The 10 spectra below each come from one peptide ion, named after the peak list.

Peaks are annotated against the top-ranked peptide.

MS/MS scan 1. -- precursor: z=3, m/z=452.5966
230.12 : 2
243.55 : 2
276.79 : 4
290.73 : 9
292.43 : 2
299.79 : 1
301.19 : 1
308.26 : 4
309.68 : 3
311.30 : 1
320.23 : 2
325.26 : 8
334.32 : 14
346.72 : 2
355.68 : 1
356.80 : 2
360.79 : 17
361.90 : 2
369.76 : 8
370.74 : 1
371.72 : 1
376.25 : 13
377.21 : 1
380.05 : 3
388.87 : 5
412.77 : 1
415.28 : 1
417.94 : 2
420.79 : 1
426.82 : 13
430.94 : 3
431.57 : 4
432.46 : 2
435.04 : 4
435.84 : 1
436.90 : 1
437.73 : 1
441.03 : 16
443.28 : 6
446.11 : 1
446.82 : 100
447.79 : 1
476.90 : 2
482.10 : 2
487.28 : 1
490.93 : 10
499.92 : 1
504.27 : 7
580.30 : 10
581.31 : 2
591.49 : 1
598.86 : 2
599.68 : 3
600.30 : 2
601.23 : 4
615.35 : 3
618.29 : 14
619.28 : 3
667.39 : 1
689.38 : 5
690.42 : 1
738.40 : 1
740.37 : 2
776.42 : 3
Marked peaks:
- y1 +K[TMT6plex], 376.25
- y2 +Q, 504.27
- y3 +N, 618.29
- y3++, 309.68
- y4 +A, 689.38
- y5 +S, 776.42
- y5++, 388.87
- b2 +[TMT6plex]-NV, 443.28
- b3 +H, 580.30
- b3++, 290.73
- b4++ +S, 334.32
- b5++ +A, 369.76
- b6++ +N, 426.82
- b7++ +Q, 490.93
- y3-H2O, 600.30
- b5-H2O++, 360.79
- precursor-H2O+++, 446.82
- y1 iso1, 377.21
- b3 iso1, 581.31
- y3 iso1, 619.28
- y4 iso1, 690.42
Candidate: [TMT6plex]-NVHSANQK[TMT6plex] [very high, 99%]
Molecular formula: C52[13C]8H100N16[15N]2O17; Theoretical neutral mass: 1354.7723 Da; Mass error: -3.2 ppm

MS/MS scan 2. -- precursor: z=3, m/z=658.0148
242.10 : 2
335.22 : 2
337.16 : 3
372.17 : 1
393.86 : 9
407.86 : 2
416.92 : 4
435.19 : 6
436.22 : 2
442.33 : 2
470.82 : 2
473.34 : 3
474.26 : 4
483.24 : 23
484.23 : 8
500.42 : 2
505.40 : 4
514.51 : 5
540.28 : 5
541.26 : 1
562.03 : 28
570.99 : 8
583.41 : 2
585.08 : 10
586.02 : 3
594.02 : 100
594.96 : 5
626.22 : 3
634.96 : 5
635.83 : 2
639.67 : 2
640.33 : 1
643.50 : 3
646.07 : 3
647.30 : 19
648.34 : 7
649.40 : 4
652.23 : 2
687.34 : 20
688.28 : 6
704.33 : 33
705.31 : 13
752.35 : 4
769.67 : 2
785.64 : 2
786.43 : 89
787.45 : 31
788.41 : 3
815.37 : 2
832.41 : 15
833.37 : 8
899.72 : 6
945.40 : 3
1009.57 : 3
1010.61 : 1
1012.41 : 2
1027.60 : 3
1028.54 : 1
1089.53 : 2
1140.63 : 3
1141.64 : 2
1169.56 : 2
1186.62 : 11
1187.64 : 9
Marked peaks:
- y3 +PYR, 435.19
- y5 +PD, 647.30
- y6 +G, 704.33
- y7 +Q, 832.41
- y8 +L, 945.40
- y8++, 473.34
- y10 +GS, 1089.53
- y11 +P, 1186.62
- y11++, 594.02
- y12++ +V, 643.50
- b5, 687.34
- b6 +V, 786.43
- b6++, 393.86
- b8++ +PG, 470.82
- b9 +S, 1027.60
- b9++, 514.51
- b10 +L, 1140.63
- b10++, 570.99
- b4-H2O, 540.28
- b9-H2O, 1009.57
- b9-H2O++, 505.40
- b10-H2O++, 562.03
- y3 iso1, 436.22
- b4-H2O iso1, 541.26
- y5 iso1, 648.34
- b5 iso1, 688.28
- y6 iso1, 705.31
- b6 iso1, 787.45
- y7 iso1, 833.37
- b9-H2O iso1, 1010.61
- b9 iso1, 1028.54
- b10 iso1, 1141.64
- y11 iso1, 1187.64
Candidate: [TMT6plex]-GLGTEVPGSLQGPDPYR [very high, 99%]
Molecular formula: C84[13C]4H139N22[15N]O28; Theoretical neutral mass: 1971.0264 Da; Mass error: -2.0 ppm

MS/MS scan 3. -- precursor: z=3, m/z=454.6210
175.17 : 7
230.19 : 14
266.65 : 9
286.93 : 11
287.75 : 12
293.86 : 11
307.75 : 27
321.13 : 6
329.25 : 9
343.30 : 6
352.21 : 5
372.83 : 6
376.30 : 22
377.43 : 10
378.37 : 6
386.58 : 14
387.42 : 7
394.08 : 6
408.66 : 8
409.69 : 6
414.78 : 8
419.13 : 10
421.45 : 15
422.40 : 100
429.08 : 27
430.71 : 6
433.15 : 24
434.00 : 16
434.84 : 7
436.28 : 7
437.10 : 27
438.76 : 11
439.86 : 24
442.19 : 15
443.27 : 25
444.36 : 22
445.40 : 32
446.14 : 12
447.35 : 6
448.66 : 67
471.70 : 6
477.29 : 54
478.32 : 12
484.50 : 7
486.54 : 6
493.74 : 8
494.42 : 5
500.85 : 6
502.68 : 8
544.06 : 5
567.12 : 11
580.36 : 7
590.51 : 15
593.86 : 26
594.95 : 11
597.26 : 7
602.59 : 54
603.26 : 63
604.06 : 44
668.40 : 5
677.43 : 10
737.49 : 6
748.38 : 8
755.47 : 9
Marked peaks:
- y1 +K[TMT6plex], 376.30
- y2 +T, 477.29
- y3 +I, 590.51
- y4 +S, 677.43
- y5 +A, 748.38
- b3++ +[TMT6plex]-RVE, 307.75
- b4++ +A, 343.30
- b6++ +SI, 443.27
- precursor-H2O+++, 448.66
- y2 iso1, 478.32
Candidate: [TMT6plex]-RVEASITK[TMT6plex] [very high, 99%]
Molecular formula: C54[13C]8H110N14[15N]2O17; Theoretical neutral mass: 1360.8444 Da; Mass error: -2.4 ppm

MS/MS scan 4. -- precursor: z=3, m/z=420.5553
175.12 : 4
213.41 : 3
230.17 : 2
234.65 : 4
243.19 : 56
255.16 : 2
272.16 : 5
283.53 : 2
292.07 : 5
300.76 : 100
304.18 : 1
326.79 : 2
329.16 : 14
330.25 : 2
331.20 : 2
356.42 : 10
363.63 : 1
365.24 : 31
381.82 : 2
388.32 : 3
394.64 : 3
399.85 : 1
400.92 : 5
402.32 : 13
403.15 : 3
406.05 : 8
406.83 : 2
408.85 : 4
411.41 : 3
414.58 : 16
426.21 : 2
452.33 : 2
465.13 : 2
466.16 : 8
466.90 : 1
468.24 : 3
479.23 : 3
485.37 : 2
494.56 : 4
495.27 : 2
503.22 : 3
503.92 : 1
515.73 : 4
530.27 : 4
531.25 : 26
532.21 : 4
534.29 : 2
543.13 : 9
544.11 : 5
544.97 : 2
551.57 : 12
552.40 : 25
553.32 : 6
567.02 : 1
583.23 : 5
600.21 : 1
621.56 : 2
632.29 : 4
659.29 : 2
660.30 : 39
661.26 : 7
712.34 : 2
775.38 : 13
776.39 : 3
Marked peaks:
- y1 +R, 175.12
- y2 +P, 272.16
- y3 +G, 329.16
- y4 +R, 485.37
- y4++, 243.19
- y5++ +D, 300.76
- y6++ +E, 365.24
- b2 +[TMT6plex]-TA, 402.32
- b3 +E, 531.25
- b4 +E, 660.30
- b5 +D, 775.38
- b5++, 388.32
- b6++ +R, 466.16
- b8++ +GP, 543.13
- y2-NH3, 255.16
- y6-H2O++, 356.42
- a3, 503.22
- precursor-H2O+++, 414.58
- b2 iso1, 403.15
- b3 iso1, 532.21
- b4 iso1, 661.26
- b5 iso1, 776.39
Candidate: [TMT6plex]-TAEEDRGPR [very high, 99%]
Molecular formula: C48[13C]4H87N16[15N]O19; Theoretical neutral mass: 1258.6469 Da; Mass error: -2.2 ppm

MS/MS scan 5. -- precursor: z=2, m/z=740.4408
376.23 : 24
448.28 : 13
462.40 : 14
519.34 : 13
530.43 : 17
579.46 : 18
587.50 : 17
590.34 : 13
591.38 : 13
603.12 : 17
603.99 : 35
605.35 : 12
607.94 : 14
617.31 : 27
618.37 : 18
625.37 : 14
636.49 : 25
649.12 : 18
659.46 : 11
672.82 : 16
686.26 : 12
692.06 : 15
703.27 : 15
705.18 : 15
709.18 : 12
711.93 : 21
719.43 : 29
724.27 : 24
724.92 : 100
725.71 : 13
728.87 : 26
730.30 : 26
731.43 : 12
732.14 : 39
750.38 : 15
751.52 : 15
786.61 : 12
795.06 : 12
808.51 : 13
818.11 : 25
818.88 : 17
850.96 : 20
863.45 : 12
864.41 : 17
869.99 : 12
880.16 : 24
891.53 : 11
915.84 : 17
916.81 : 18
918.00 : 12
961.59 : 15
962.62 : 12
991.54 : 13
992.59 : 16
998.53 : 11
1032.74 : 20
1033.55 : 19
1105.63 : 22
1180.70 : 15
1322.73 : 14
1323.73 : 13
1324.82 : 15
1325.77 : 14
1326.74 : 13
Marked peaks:
- y1 +K[TMT6plex], 376.23
- y4 +GAI, 617.31
- y5 +L, 730.30
- y7 +AC[Carbamidomethyl], 961.59
- y8 +A, 1032.74
- b2 +[TMT6plex]-AF, 448.28
- b3 +A, 519.34
- b4 +A, 590.34
- b5 +C[Carbamidomethyl], 750.38
- b6 +L, 863.45
- b8 +GA, 991.54
- y7 iso1, 962.62
Candidate: [TMT6plex]-AFAAC[Carbamidomethyl]LGAIK[TMT6plex] [very high, 99%]
Molecular formula: C62[13C]8H116N14[15N]2O16S; Theoretical neutral mass: 1478.8685 Da; Mass error: -1.0 ppm

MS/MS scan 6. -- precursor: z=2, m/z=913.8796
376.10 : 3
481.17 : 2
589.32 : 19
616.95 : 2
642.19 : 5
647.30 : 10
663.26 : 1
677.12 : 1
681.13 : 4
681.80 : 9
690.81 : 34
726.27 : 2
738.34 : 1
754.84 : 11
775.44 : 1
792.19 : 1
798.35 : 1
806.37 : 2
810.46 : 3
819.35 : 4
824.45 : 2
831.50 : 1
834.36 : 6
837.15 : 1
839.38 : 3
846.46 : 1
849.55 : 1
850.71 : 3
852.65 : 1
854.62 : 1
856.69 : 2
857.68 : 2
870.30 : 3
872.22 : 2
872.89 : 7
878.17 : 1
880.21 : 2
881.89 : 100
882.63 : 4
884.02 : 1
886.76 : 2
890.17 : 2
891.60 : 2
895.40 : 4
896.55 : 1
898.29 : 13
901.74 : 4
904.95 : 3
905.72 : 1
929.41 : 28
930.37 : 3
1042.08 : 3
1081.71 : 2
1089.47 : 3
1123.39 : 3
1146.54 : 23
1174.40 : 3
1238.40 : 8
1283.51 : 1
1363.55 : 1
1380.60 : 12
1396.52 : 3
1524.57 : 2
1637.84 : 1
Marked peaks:
- y6, 589.32
- y10, 929.41
- y11 +C[Carbamidomethyl], 1089.47
- y12 +G, 1146.54
- y13++ +H, 642.19
- y14 +P, 1380.60
- y14++, 690.81
- y16++ +GA, 754.84
- y17++ +E, 819.35
- b3 +[Acetyl]-M[Oxidation]EG, 376.10
- b6 +APH, 681.13
- b8 +GC[Carbamidomethyl], 898.29
- b11 +PGA, 1123.39
- b12 +D, 1238.40
- b14 +SA, 1396.52
- b15 +Q, 1524.57
- y14-H2O++, 681.80
- y17-H2O++, 810.46
- a8, 870.30
- precursor-H2O++, 904.95
- y10 iso1, 930.37
Candidate: [Acetyl]-M[Oxidation]EGAPHGC[Carbamidomethyl]PGADSAQAGR [very high, 99%]
Molecular formula: C71H111N25O28S2; Theoretical neutral mass: 1825.7472 Da; Mass error: -1.4 ppm

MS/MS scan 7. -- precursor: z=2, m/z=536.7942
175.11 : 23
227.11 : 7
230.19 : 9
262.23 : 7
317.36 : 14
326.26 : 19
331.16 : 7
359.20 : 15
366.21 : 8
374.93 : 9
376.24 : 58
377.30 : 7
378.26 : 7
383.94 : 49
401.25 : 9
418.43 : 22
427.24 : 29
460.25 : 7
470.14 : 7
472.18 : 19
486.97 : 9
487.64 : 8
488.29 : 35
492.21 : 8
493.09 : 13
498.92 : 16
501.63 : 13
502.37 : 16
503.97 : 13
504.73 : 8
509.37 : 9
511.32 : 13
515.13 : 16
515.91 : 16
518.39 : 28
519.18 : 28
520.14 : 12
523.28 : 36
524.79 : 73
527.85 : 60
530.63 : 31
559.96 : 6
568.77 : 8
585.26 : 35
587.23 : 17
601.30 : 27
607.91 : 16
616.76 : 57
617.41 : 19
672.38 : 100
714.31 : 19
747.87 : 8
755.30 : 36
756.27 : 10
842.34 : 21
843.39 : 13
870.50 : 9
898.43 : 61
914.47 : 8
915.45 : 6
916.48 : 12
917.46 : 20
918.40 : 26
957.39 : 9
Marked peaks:
- y1 +R, 175.11
- y3 +EP, 401.25
- y4 +A, 472.18
- y5 +L, 585.26
- y6 +E, 714.31
- b1 +[TMT6plex]-E, 359.20
- b2 +E, 488.29
- b3 +L, 601.30
- b4 +A, 672.38
- b6 +EP, 898.43
- b2-H2O, 470.14
- a1, 331.16
- a2, 460.25
- precursor-H2O++, 527.85
Candidate: [TMT6plex]-EELAEPR [high, 95%]
Molecular formula: C43[13C]4H78N11[15N]O16; Theoretical neutral mass: 1071.5763 Da; Mass error: -2.3 ppm

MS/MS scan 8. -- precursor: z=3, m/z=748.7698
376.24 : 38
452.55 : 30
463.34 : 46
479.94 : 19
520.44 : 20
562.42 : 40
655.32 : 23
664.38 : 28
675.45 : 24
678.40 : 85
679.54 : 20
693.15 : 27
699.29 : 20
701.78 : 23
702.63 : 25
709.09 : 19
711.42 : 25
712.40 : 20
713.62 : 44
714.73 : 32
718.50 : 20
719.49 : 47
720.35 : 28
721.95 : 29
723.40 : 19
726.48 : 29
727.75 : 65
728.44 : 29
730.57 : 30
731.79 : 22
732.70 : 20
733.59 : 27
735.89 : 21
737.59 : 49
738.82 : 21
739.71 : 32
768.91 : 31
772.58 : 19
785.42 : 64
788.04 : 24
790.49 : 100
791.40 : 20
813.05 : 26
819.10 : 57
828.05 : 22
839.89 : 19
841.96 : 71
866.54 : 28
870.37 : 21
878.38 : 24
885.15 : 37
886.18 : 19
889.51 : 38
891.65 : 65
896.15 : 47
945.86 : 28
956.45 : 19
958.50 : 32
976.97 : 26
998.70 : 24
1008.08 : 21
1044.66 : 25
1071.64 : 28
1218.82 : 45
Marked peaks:
- y1 +K[TMT6plex], 376.24
- y2 +S, 463.34
- y3 +V, 562.42
- y4 +L, 675.45
- y5 +D, 790.49
- y6 +V, 889.51
- b7, 958.50
- b8 +I, 1071.64
- b9 +F, 1218.82
- b10++ +H, 678.40
- b12++ +VD, 785.42
- b13++ +L, 841.96
- b14++ +V, 891.65
- y5 iso1, 791.40
Candidate: [TMT6plex]-TLISENAIFHVDLVSK[TMT6plex] [very high, 99%]
Molecular formula: C97[13C]8H172N22[15N]2O29; Theoretical neutral mass: 2243.2931 Da; Mass error: -2.5 ppm

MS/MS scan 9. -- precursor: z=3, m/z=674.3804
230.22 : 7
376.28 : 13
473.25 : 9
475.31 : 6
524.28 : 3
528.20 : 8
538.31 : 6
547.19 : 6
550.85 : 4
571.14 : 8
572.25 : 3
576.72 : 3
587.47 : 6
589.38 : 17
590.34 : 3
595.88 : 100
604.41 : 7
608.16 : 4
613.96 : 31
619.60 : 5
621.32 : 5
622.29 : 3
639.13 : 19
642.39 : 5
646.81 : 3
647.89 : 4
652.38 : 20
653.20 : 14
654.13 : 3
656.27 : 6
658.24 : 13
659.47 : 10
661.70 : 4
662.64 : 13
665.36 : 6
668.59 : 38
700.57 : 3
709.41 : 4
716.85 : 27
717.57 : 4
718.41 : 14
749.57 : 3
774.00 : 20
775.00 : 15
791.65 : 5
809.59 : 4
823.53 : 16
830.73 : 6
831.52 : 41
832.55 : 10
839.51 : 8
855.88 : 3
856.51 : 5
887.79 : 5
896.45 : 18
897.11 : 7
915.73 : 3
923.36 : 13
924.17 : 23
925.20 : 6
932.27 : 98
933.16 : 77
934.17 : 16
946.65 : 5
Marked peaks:
- y1 +K[TMT6plex], 376.28
- y2 +V, 475.31
- y3 +N, 589.38
- y4 +E, 718.41
- y5 +L, 831.52
- y6 +D, 946.65
- y8++ +NK[TMT6plex], 709.41
- y10++ +EM, 839.51
- b2 +[TMT6plex]-NE, 473.25
- b3 +M, 604.41
- b5++ +NK[TMT6plex], 538.31
- b6++ +D, 595.88
- b8++ +LE, 716.85
- b9++ +N, 774.00
- b10++ +V, 823.53
- b7++ or y7++, 652.38
- precursor-H2O+++, 668.59
- y3 iso1, 590.34
- y5 iso1, 832.55
Candidate: [TMT6plex]-NEMNK[TMT6plex]DLENVK[TMT6plex] [very high, 99%]
Molecular formula: C78[13C]12H152N19[15N]3O27S; Theoretical neutral mass: 2020.1232 Da; Mass error: -1.9 ppm

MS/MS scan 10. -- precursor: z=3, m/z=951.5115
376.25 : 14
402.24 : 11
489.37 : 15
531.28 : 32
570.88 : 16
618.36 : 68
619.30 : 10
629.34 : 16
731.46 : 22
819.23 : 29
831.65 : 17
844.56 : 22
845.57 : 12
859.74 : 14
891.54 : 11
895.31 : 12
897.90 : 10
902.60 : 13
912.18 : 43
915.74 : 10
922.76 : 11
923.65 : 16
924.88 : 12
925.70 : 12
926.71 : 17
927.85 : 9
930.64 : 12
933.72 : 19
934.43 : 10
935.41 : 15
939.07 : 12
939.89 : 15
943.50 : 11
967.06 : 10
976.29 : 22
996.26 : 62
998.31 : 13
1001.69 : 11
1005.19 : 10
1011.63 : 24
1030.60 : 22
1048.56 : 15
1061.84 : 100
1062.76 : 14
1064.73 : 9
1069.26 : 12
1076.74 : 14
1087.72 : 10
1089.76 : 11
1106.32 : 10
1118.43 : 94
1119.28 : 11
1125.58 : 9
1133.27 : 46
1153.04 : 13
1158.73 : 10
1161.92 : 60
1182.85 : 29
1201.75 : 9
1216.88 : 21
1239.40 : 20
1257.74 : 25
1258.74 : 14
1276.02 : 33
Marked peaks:
- y3 +VQR, 402.24
- y4 +E, 531.28
- y5 +S, 618.36
- y6 +L, 731.46
- y7 +I, 844.56
- y8 +V, 943.50
- y9 +S, 1030.60
- b9, 1087.72
- b10 +A, 1158.73
- b11 +V, 1257.74
- b14++ +SEY, 819.23
- b15++ +W, 912.18
- b17++ +SV, 1005.19
- b18++ +I, 1061.84
- b19++ +L, 1118.43
- b20++ +S, 1161.92
- b22++ +EV, 1276.02
- b17-H2O++, 996.26
- y5 iso1, 619.30
- y7 iso1, 845.57
- b11 iso1, 1258.74
Candidate: [TMT6plex]-VVASLTEGTAVSEYWSVILSEVQR [very high, 99%]
Molecular formula: C125[13C]4H207N30[15N]O41; Theoretical neutral mass: 2851.5170 Da; Mass error: -1.5 ppm

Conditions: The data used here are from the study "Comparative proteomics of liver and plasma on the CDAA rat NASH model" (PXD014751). The biological source of the sample is Rattus norvegicus. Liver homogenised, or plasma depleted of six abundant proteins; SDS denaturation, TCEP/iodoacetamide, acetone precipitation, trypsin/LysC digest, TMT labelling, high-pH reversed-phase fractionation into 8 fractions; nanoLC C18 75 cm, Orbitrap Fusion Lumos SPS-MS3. Conditions of this sample: strain: Han Wistar (RjHan:WI); time: 12 weeks on diet; diet: CDAA and CSAA animals mixed in one TMT plex. Protein digestion was performed with trypsin. Fragment spectra were generated by CID and measured on Orbitrap Fusion Lumos. Fragment tolerance: 0.5 m/z.